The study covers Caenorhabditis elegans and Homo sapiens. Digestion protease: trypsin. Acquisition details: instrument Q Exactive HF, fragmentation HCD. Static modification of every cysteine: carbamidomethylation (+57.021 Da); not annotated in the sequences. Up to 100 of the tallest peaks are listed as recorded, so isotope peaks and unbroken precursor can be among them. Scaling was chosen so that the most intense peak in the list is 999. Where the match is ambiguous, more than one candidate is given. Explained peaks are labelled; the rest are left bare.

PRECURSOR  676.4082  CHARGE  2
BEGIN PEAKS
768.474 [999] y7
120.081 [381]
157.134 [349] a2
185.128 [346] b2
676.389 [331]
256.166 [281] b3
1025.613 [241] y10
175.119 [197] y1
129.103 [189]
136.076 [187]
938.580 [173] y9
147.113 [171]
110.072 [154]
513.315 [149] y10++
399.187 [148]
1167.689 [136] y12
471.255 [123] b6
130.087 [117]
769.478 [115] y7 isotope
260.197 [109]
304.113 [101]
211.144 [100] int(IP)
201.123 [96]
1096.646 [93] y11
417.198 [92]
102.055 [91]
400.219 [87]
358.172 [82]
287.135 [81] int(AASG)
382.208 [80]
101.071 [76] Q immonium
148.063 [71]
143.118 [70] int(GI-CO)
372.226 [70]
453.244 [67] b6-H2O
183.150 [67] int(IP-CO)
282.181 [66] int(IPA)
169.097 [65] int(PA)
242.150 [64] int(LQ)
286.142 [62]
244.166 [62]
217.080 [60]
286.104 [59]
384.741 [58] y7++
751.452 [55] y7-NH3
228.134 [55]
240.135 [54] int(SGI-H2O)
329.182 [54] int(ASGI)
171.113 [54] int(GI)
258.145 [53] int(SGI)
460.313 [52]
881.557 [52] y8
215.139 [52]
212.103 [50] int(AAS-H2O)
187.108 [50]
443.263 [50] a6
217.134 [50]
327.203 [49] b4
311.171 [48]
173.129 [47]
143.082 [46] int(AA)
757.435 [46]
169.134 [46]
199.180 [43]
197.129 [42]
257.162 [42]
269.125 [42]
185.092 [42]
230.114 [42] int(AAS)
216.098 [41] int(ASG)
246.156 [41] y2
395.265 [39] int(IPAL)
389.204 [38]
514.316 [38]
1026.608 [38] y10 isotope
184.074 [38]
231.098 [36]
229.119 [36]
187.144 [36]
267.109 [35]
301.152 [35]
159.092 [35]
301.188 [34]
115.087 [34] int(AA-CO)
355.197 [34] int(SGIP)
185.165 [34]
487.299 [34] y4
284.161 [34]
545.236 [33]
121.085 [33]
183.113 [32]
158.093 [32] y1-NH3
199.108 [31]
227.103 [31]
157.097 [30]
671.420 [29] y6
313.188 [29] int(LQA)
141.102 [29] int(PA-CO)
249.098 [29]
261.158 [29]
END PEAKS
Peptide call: AIAASGIPALLQAR (99%)
Mods: none
Molecular formula: C60H106N18O17
Error: +2.6 ppm
Matched intensity: 54%
Cleavages seen: 10 of 13
From protein: Large ribosomal subunit protein uL4 (rpl-4, O02056)
Residues: 126-139
Organism: Caenorhabditis elegans